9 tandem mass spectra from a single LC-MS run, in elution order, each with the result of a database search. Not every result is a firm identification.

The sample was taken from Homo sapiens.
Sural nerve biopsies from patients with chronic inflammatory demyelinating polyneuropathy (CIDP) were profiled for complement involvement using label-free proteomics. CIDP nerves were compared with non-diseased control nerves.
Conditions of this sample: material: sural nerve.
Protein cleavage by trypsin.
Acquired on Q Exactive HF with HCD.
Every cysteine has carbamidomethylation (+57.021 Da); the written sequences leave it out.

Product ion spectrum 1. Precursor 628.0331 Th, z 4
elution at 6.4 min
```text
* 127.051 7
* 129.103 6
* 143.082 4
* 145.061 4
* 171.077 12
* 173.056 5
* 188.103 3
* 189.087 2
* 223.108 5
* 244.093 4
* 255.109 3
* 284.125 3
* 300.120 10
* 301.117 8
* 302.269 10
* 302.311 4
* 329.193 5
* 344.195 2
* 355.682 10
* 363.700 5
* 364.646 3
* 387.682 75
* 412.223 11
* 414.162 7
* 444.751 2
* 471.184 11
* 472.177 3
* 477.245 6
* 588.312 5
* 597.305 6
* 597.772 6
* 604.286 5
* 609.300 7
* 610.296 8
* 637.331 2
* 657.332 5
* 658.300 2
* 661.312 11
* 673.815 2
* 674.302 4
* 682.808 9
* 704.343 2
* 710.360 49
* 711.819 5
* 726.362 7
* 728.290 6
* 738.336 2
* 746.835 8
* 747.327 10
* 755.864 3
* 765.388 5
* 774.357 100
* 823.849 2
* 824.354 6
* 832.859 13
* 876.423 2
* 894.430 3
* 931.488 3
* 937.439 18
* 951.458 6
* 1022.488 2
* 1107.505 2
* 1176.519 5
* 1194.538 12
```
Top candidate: GDAGPAGPKGEP[+15.9949]GSP[+15.9949]GENGAP[+15.9949]GQM[+15.9949]GPR (likely)
Precursor neutral mass: 2508.103 Da
What each peak is:
m/z 329.193: y3
m/z 604.286: y5
m/z 661.312: y6
m/z 774.357: y7
m/z 387.682: y7^2+
m/z 173.056: b2
m/z 244.093: b3
m/z 301.117: b4
m/z 937.439: b11
m/z 1107.505: b13
m/z 1194.538: b14
m/z 597.772: b14^2+
m/z 682.808: b16^2+
m/z 747.327: b17^2+
m/z 832.859: b19^2+
m/z 710.360: y7-CH4SO
m/z 355.682: y7-CH4SO^2+
m/z 1176.519: b14-H2O
m/z 674.302: b16-NH3^2+
m/z 823.849: b19-H2O^2+
m/z 824.354: b19-NH3^2+
m/z 145.061: a2
m/z 143.082: internal P[+15.9949]G-CO
m/z 171.077: internal P[+15.9949]G
m/z 300.120: internal GEP[+15.9949]
m/z 414.162: internal P[+15.9949]GEN
m/z 471.184: internal P[+15.9949]GENG

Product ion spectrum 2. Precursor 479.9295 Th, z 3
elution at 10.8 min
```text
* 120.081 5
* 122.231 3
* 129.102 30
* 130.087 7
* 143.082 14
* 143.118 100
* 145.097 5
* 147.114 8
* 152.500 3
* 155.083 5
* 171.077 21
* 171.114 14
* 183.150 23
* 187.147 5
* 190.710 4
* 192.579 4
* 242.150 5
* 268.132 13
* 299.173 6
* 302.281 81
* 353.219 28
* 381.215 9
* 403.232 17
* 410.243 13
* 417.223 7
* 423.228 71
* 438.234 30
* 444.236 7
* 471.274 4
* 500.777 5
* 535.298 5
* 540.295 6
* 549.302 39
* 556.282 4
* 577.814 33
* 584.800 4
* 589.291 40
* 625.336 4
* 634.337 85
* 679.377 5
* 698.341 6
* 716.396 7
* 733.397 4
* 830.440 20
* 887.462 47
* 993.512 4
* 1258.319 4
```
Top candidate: GLP[+15.9949]GPIGP[+15.9949]KGEAGQK (likely)
Precursor neutral mass: 1436.767 Da
What each peak is:
m/z 147.114: y1
m/z 403.232: y4
m/z 589.291: y6
m/z 830.440: y8
m/z 887.462: y9
m/z 444.236: y9^2+
m/z 500.777: y10^2+
m/z 549.302: y11^2+
m/z 577.814: y12^2+
m/z 634.337: y13^2+
m/z 423.228: y13^3+
m/z 171.114: b2
m/z 438.234: b5
m/z 129.102: y1-H2O
m/z 130.087: y1-NH3
m/z 540.295: y11-H2O^2+
m/z 625.336: y13-H2O^2+
m/z 143.118: a2
m/z 410.243: a5
m/z 143.082: internal P[+15.9949]G-CO
m/z 155.083: internal GP
m/z 171.077: internal P[+15.9949]G
m/z 242.150: internal P[+15.9949]K
m/z 268.132: internal P[+15.9949]GP
m/z 299.173: internal GP[+15.9949]K
m/z 381.215: internal LP[+15.9949]GP

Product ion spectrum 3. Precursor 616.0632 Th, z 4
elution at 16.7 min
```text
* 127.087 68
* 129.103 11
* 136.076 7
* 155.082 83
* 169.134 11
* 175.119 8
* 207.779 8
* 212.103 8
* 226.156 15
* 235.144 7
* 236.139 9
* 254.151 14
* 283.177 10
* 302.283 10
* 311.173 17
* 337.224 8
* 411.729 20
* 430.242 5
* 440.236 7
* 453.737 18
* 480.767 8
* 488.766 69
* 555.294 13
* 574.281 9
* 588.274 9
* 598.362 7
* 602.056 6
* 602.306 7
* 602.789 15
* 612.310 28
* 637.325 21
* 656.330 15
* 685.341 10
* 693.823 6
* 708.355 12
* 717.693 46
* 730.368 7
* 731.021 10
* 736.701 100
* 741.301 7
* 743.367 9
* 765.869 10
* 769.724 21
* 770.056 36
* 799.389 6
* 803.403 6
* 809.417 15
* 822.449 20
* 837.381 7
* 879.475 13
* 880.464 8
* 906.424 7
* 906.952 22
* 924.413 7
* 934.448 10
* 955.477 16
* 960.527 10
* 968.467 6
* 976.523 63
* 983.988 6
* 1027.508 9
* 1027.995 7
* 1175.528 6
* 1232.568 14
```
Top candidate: GPVGPSGPPGKDGTSGHPGPIGP[+15.9949]P[+15.9949]GPR (long shot); GPVGPSGPPGKDGTSGHPGPIGPP[+15.9949]GP[+15.9949]R (long shot)
Precursor neutral mass: 2460.224 Da
What each peak is, taking the likeliest candidate:
m/z 175.119: y1
m/z 555.294: y5
m/z 612.310: y6
m/z 822.449: y8
m/z 411.729: y8^2+
m/z 879.475: y9
m/z 440.236: y9^2+
m/z 976.523: y10
m/z 488.766: y10^2+
m/z 708.355: y15^2+
m/z 765.869: y16^2+
m/z 906.952: y19^2+
m/z 955.477: y20^2+
m/z 637.325: y20^3+
m/z 983.988: y21^2+
m/z 656.330: y21^3+
m/z 1027.508: y22^2+
m/z 685.341: y22^3+
m/z 717.693: y23^3+
m/z 736.701: y24^3+
m/z 769.724: y25^3+
m/z 155.082: b2
m/z 254.151: b3
m/z 311.173: b4
m/z 803.403: b10
m/z 743.367: b17^2+
m/z 236.139: b3-H2O
m/z 127.087: a2
m/z 226.156: a3
m/z 283.177: a4
m/z 770.056: y25^3+ isotope

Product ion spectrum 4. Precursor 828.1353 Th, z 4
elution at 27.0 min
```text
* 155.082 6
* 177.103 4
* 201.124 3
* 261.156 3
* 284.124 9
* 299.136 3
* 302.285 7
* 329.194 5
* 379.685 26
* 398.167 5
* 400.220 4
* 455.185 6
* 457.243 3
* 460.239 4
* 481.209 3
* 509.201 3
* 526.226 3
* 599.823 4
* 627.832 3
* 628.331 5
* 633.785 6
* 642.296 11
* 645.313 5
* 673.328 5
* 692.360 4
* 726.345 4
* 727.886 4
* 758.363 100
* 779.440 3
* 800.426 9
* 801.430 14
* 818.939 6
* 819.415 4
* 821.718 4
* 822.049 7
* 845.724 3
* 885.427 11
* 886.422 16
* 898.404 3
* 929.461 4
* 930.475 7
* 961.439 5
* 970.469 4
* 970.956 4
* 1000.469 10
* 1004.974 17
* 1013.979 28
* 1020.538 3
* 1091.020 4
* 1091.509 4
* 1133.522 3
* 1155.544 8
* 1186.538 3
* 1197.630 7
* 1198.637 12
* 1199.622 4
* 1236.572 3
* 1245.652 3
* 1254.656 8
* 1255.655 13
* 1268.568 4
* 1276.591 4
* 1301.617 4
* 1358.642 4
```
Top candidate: GFSGLDGAKGDAGPAGPKGEP[+15.9949]GSPGENGAP[+15.9949]GQMGPR (toss-up)
Precursor neutral mass: 3308.512 Da
What each peak is:
m/z 329.194: y3
m/z 460.239: y4
m/z 645.313: y6
m/z 758.363: y7
m/z 379.685: y7^2+
m/z 886.422: y9
m/z 1000.469: y10
m/z 1186.538: y12
m/z 642.296: y13^2+
m/z 1004.974: y21^2+
m/z 726.345: y23^3+
m/z 1133.522: b13
m/z 1301.617: b15
m/z 1358.642: b16
m/z 885.427: b20^2+
m/z 970.469: b22^2+
m/z 1013.979: b23^2+
m/z 1091.020: b25^2+
m/z 1155.544: b26^2+
m/z 1276.591: b29^2+
m/z 633.785: y13-NH3^2+
m/z 177.103: a2
m/z 155.082: internal GP
m/z 284.124: internal PGE
m/z 299.136: internal P[+15.9949]GQ
m/z 398.167: internal PGEN
m/z 526.226: internal PGENGA

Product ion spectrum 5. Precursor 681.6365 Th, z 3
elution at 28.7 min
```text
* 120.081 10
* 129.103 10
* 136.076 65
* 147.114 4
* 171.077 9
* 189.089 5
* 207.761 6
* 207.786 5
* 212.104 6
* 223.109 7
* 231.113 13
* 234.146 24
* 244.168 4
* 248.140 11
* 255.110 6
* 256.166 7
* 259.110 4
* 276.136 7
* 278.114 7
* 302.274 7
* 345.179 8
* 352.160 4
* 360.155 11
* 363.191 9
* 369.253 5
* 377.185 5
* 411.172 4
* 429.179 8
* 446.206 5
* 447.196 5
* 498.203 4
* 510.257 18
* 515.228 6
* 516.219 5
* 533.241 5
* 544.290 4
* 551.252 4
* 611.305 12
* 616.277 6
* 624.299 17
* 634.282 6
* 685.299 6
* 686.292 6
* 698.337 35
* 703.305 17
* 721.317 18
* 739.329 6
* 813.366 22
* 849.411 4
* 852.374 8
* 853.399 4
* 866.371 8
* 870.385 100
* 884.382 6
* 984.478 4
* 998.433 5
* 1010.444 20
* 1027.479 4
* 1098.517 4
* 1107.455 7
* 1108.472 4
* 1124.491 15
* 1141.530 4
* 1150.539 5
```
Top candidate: QFTSSTSYNR[+0.9840]GDSTFESK (very likely)
Elemental formula: C86H127N23O35
Intensity explained: 71%
Backbone bonds with an ion: 14 of 17
Precursor neutral mass: 2041.888 Da
Residues whose order the peaks leave open: Q1-F2, T6-S7
What each peak is:
m/z 147.114: y1
m/z 234.146: y2
m/z 363.191: y3
m/z 510.257: y4
m/z 611.305: y5
m/z 698.337: y6
m/z 813.366: y7
m/z 870.385: y8
m/z 1027.479: y9
m/z 1141.530: y10
m/z 884.382: y16^2+
m/z 276.136: b2
m/z 377.185: b3
m/z 551.252: b5
m/z 739.329: b7
m/z 129.103: y1-H2O
m/z 345.179: y3-H2O
m/z 852.374: y8-H2O
m/z 1010.444: y9-NH3
m/z 1124.491: y10-NH3
m/z 259.110: b2-NH3
m/z 360.155: b3-NH3
m/z 446.206: b4-H2O
m/z 447.196: b4-NH3
m/z 533.241: b5-H2O
m/z 634.282: b6-H2O
m/z 721.317: b7-H2O
m/z 998.433: b9-H2O
m/z 248.140: a2
m/z 171.077: internal TS-H2O
m/z 189.089: internal TS
m/z 278.114: internal YN
m/z 120.081: imm(F)
m/z 136.076: imm(Y)

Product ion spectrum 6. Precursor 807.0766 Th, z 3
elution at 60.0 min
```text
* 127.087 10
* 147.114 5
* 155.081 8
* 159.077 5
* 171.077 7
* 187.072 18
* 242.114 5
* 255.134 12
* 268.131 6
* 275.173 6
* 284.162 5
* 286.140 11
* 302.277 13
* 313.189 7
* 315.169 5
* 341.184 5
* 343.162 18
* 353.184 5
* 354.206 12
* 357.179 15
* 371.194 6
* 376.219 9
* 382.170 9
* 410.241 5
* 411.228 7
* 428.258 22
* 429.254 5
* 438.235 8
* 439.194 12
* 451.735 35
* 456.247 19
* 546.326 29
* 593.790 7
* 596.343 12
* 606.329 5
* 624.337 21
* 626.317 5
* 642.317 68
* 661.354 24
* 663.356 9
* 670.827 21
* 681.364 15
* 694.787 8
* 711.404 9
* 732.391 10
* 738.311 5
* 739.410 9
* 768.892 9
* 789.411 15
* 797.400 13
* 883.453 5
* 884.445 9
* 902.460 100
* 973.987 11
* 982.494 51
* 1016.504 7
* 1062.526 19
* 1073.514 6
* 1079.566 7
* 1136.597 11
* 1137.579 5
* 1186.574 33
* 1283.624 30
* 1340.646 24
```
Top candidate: none found
Precursor neutral mass: 2418.208 Da

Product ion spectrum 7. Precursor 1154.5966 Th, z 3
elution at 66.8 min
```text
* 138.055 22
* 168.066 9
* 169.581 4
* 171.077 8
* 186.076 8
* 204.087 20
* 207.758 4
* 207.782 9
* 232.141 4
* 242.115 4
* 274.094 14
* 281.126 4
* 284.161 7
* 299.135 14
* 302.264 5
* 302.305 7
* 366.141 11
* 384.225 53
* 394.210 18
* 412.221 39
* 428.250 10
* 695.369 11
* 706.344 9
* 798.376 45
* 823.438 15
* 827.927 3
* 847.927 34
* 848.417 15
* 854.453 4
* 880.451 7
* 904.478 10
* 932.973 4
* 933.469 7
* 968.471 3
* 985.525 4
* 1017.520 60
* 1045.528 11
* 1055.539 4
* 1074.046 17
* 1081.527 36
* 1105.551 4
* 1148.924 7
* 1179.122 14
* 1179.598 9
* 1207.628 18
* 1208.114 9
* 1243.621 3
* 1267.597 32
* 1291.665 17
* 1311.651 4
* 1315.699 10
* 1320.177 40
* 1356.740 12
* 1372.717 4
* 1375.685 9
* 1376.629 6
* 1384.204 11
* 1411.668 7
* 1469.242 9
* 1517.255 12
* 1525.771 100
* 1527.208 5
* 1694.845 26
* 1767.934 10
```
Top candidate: GPSGIP[+15.9949]GLQGPAGPIGP[+15.9949]QGLP[+15.9949]GLKGEP[+15.9949]GLP[+15.9949]GPP[+15.9949]GEGR (long shot); GPSGIP[+15.9949]GLQGPAGPIGPQGLP[+15.9949]GLKGEP[+15.9949]GLP[+15.9949]GP[+15.9949]P[+15.9949]GEGR (long shot)
Precursor neutral mass: 3460.768 Da
What each peak is, taking the likeliest candidate:
m/z 232.141: y2
m/z 798.376: y8
m/z 968.471: y10
m/z 1081.527: y11
m/z 1267.597: y13
m/z 1045.528: y21^2+
m/z 1074.046: y22^2+
m/z 1179.122: y24^2+
m/z 1207.628: y25^2+
m/z 1291.665: y27^2+
m/z 1320.177: y28^2+
m/z 1384.204: y29^2+
m/z 1469.242: y31^2+
m/z 1525.771: y32^2+
m/z 242.115: b3
m/z 299.135: b4
m/z 412.221: b5
m/z 695.369: b8
m/z 823.438: b9
m/z 880.451: b10
m/z 1105.551: b13
m/z 1315.699: b15
m/z 1372.717: b16
m/z 1311.651: y28-NH3^2+
m/z 1375.685: y29-NH3^2+
m/z 1517.255: y32-NH3^2+
m/z 281.126: b4-H2O
m/z 394.210: b5-H2O
m/z 384.225: a5
m/z 1148.924: prec-NH3^3+
m/z 171.077: internal P[+15.9949]G
m/z 284.161: internal GIP[+15.9949]
m/z 428.250: internal LKGE

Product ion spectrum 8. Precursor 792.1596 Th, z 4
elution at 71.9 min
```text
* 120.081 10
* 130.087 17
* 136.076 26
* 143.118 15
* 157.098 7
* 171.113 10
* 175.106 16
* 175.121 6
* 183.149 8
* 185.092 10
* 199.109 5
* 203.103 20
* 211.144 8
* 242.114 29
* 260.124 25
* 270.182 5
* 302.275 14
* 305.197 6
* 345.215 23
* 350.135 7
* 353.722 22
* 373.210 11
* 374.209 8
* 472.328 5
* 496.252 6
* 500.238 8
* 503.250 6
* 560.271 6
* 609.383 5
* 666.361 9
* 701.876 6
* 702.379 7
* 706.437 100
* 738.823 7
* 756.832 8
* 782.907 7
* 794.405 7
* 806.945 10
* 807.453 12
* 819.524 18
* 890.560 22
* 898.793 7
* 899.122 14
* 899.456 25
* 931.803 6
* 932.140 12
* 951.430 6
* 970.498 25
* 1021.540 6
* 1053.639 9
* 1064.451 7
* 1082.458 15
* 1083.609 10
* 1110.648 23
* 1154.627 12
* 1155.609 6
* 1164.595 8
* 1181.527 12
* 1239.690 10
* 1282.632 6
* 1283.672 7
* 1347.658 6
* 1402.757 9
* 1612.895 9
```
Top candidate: TTGIVMDS[-18.0106]GDGVTHTVPIYEGYALPHAILR (long shot); TTGIVMD[-18.0106]SGDGVTHTVPIYEGYALPHAILR (long shot); TTGIVMDSGD[-18.0106]GVTHTVPIYEGYALPHAILR (long shot); TTGIVMDSGDGVTHT[-18.0106]VPIYEGYALPHAILR (long shot)
Precursor neutral mass: 3164.609 Da
What each peak is, taking the likeliest candidate:
m/z 175.121: y1
m/z 472.328: y4
m/z 609.383: y5
m/z 305.197: y5^2+
m/z 706.437: y6
m/z 353.722: y6^2+
m/z 819.524: y7
m/z 890.560: y8
m/z 1053.639: y9
m/z 1110.648: y10
m/z 1239.690: y11
m/z 1402.757: y12
m/z 701.876: y12^2+
m/z 1612.895: y14
m/z 806.945: y14^2+
m/z 898.793: y25^3+
m/z 931.803: y26^3+
m/z 203.103: b2
m/z 260.124: b3
m/z 373.210: b4
m/z 1347.658: b26^2+
m/z 345.215: y6-NH3^2+
m/z 185.092: b2-H2O
m/z 242.114: b3-H2O
m/z 175.106: a2
m/z 143.118: internal GI-CO
m/z 157.098: internal GV
m/z 171.113: internal GI
m/z 183.149: internal PI-CO
m/z 211.144: internal PI
m/z 270.182: internal GIV
m/z 350.135: internal YEG
m/z 374.209: internal PIY
m/z 503.250: internal PIYE
m/z 560.271: internal PIYEG
m/z 136.076: imm(Y)
m/z 702.379: y12^2+ isotope
m/z 807.453: y14^2+ isotope
m/z 899.122: y25^3+ isotope
m/z 899.456: y25^3+ 2nd isotope
m/z 932.140: y26^3+ isotope

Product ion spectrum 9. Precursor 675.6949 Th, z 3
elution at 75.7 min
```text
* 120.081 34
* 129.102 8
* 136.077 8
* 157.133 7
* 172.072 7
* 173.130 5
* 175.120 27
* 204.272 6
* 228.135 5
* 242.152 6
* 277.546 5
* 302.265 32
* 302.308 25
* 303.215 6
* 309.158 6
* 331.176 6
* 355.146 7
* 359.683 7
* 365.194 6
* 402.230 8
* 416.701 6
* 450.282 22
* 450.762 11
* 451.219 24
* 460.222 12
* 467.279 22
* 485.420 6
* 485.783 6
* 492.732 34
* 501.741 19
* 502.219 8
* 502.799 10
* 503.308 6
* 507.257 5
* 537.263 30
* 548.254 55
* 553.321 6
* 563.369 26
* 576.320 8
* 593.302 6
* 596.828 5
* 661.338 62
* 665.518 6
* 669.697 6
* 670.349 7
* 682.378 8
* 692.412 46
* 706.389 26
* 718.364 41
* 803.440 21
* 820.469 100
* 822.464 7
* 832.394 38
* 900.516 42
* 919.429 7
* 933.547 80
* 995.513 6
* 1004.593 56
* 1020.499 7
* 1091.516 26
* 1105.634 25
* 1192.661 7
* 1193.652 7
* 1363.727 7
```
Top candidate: no reliable match
Precursor neutral mass: 2024.063 Da